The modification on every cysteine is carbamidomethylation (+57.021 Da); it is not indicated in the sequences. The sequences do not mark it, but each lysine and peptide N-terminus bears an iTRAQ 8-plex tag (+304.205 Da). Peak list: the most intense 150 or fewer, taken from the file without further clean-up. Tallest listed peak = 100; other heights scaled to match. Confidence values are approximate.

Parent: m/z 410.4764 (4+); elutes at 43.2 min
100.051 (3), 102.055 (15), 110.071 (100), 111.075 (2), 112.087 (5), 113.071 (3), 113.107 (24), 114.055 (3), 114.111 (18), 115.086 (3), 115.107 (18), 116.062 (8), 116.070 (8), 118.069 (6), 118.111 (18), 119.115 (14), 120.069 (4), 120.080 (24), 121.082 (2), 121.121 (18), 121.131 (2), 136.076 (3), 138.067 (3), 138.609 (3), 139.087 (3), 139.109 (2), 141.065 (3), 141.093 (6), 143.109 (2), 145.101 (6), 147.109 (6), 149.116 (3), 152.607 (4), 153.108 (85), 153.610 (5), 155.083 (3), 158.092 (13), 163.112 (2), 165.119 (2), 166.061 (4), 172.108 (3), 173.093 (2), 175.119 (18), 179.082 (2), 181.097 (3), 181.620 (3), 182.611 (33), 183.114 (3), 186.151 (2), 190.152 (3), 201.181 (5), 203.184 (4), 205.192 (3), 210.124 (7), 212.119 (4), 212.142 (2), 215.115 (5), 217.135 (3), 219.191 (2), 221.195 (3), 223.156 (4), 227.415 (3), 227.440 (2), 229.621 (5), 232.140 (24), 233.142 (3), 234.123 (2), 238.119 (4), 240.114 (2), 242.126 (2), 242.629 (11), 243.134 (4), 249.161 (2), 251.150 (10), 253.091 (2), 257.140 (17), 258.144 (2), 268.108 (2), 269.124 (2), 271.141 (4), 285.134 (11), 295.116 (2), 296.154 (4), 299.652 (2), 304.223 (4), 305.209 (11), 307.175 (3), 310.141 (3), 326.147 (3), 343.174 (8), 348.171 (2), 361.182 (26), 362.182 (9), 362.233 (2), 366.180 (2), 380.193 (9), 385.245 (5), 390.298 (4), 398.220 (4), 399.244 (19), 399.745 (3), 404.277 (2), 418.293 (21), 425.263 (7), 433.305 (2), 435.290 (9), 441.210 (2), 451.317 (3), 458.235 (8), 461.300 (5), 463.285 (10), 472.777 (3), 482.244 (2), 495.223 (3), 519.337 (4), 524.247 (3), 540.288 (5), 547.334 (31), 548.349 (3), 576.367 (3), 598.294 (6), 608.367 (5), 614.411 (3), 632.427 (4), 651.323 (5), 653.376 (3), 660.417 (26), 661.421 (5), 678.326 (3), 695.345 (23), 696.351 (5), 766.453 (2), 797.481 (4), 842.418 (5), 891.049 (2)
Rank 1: LELHFPGT[Dehydrated]PEGR, very likely
Modifications: dehydration on T8
Calculated mass: 1637.8832 Da
Precursor mass error: -4.1 ppm
Share of listed intensity explained: 59%
Cleavages seen: 11 of 11
Protein's organism: Capra hircus
Neutral mass: 1637.876 Da
Peak identities: 102.055 [Imm-E], 110.071 [Imm-H], 111.075 [Imm-H isotope], 112.087 [Imm-R-17], 113.071 [int(GT[Dehydrated]-28)], 113.107 [tag reporter], 114.111 [tag reporter], 115.107 [tag reporter], 118.111 [tag reporter], 119.115 [tag reporter], 121.121 [tag reporter], 141.065 [int(GT[Dehydrated])], 155.083 [int(PG)], 158.092 [y1-17], 175.119 [y1], 181.097 [y3^2+], 215.115 [y2-17], 223.156 [int(LH-28)], 229.621 [y4^2+], 232.140 [y2], 233.142 [y2 isotope], 238.119 [int(PGT[Dehydrated])], 243.134 [int(EL)], 251.150 [int(LH)], 257.140 [int(HF-28)], 258.144 [int(HF-28) isotope], 271.141 [y5^2+], 285.134 [int(HF)], 299.652 [y6^2+], 310.141 [int(T[Dehydrated]PE)], 343.174 [y3-18], 348.171 [y7^2+], 361.182 [y3], 362.182 [int(ELH-18)], 380.193 [int(ELH)], 390.298 [a1], 398.220 [int(LHF)], 399.244 [b4^2+], 399.745 [b4^2+ isotope], 418.293 [b1], 441.210 [y4-17], 458.235 [y4], 472.777 [b5^2+], 519.337 [a2], 524.247 [y5-17], 547.334 [b2], 598.294 [y6], 632.427 [a3], 660.417 [b3], 661.421 [b3 isotope], 678.326 [y7-17], 695.345 [y7], 696.351 [y7 isotope], 797.481 [b4], 842.418 [y8]

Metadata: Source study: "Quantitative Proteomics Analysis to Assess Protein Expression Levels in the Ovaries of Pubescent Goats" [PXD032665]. Material from Capra hircus was analysed. Sample conditions: strain: Anhui white goat; material: ovary; itraq mix: prepubertal and pubertal ovaries. Proteins were cut into peptides with trypsin. Acquired on Q Exactive HF.